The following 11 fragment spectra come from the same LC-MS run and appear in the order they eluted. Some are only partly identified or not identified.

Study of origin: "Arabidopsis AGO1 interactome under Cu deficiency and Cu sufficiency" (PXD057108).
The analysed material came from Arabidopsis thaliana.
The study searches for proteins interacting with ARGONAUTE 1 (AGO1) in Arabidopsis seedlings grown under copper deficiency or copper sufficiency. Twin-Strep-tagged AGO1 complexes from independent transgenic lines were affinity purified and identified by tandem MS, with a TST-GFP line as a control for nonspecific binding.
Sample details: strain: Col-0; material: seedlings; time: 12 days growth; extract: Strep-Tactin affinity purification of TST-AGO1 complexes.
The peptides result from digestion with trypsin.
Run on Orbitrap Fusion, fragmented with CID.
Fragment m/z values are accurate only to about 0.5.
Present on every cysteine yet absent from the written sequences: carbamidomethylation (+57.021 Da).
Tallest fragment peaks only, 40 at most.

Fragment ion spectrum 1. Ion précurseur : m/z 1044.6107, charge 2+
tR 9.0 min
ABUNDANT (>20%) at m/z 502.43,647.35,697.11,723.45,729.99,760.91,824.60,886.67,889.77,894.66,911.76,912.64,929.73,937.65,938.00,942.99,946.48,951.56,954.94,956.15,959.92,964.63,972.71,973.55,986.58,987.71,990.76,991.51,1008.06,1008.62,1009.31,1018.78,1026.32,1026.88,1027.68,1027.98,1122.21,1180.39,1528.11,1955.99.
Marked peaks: none made
Peptide call: none found
Observed mass: 2087.207 Da

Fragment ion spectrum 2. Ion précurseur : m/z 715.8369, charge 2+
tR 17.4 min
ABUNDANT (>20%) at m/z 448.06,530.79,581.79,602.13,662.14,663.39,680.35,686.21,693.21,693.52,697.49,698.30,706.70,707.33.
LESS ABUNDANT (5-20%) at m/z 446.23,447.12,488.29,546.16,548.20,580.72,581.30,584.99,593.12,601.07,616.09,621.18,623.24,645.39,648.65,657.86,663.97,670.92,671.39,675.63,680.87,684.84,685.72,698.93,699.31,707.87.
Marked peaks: none made
Peptide call: unknown
Observed mass: 1429.659 Da

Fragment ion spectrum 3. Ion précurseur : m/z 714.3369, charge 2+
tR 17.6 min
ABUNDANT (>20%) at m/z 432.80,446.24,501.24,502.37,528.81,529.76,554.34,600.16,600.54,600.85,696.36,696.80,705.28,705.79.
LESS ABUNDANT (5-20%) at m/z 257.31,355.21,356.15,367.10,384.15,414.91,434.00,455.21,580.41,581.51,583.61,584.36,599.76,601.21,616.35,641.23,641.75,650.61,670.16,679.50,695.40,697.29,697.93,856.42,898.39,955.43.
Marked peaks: 554.34 [y4]; 898.39 [y8]; 955.43 [y9]; 600.85 [y12(2+)]; 584.36 [b12(2+)]; 641.23 [b13(2+)]; 384.15 [b4-H2O]; 455.21 [b5-H2O]; 600.16 [b7-NH3]; 670.16 [b8-H2O]; 856.42 [b10-H2O]; 705.28 [parent-H2O(2+)]
Peptide call: [Acetyl]-ANSSAGSAADHRNK, probability 90%
Error: +3.0 ppm | Observed mass: 1426.659 Da

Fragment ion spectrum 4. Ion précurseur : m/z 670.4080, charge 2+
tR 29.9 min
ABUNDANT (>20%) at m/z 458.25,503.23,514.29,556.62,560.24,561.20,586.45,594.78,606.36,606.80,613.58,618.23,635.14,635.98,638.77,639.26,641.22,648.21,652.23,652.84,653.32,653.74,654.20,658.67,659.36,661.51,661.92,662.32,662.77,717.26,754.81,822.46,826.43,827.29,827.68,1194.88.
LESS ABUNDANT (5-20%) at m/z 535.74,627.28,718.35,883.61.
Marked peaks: none made
Peptide call: no confident match
Observed mass: 1338.801 Da

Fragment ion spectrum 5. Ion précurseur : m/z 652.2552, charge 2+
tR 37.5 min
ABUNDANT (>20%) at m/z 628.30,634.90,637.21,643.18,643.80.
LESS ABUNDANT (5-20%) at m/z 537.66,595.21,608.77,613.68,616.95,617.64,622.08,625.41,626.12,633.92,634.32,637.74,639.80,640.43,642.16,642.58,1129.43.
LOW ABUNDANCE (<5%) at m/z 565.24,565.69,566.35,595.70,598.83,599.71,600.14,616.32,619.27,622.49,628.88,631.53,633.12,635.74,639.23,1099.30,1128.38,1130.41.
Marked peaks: none made
Peptide call: unknown
Observed mass: 1302.496 Da

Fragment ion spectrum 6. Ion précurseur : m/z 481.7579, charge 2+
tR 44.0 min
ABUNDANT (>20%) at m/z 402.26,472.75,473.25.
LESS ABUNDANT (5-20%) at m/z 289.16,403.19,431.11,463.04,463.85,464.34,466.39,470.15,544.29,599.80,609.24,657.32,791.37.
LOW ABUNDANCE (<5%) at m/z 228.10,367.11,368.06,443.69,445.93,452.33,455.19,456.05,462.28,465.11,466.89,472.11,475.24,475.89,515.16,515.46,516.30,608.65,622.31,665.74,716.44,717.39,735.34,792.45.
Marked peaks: 289.16 [y2]; 402.26 [y3]; 515.46 [y4]; 431.11 [b4-NH3]; 544.29 [b5-NH3]; 657.32 [b6-NH3]; 472.75 [parent-H2O(2+)]
Peptide call: QGDFLLNR, probability 50%
Observed mass: 961.501 Da

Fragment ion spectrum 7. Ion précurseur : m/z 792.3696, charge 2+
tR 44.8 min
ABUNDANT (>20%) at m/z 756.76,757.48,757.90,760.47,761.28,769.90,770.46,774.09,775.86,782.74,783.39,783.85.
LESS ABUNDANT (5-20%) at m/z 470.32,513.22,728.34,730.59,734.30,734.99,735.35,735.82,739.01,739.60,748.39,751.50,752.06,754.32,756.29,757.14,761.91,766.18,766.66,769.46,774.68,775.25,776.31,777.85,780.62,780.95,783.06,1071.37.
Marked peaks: none made
Peptide call: no reliable match
Observed mass: 1582.725 Da

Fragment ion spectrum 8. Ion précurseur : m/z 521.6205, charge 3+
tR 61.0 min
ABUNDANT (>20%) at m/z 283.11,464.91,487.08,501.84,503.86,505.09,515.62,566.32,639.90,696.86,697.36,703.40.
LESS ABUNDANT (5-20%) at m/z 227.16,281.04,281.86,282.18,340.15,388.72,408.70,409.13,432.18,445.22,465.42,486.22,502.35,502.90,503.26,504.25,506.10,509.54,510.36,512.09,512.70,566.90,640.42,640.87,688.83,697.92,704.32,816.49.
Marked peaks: 340.15 [y6(2+)]; 388.72 [y7(2+)]; 445.22 [y8(2+)]; 501.84 [y9(2+)]; 566.32 [y10(2+)]; 639.90 [y11(2+)]; 696.86 [y12(2+)]; 432.18 [b4]; 515.62 [parent-H2O(3+)]
Peptide call: GLNFELLPFGSGRR, probability 98%
Error: +2.0 ppm | Observed mass: 1561.840 Da

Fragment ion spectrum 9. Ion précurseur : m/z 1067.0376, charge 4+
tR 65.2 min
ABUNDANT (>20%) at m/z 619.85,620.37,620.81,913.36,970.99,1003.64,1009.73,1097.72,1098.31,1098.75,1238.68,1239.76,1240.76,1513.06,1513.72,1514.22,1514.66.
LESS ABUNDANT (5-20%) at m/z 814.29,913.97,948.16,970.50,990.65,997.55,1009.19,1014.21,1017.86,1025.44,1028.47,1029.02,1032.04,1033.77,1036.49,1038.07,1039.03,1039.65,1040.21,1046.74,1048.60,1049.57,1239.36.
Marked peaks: none made
Peptide call: unknown
Observed mass: 4264.121 Da

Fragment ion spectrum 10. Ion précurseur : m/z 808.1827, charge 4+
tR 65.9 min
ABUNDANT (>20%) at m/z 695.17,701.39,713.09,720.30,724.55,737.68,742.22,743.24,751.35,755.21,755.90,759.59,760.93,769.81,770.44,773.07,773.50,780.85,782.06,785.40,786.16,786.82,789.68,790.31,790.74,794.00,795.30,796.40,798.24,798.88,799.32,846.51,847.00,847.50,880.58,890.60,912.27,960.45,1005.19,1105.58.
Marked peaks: none made
Peptide call: none found
Observed mass: 3228.702 Da

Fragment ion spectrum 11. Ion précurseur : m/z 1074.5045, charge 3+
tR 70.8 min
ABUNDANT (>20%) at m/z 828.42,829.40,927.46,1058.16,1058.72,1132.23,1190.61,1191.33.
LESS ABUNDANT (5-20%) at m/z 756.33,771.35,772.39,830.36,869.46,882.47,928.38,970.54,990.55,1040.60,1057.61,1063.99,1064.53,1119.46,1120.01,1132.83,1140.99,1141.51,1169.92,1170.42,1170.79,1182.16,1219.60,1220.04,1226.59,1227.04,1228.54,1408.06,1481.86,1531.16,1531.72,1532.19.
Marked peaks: none made
Peptide call: none found
Observed mass: 3220.492 Da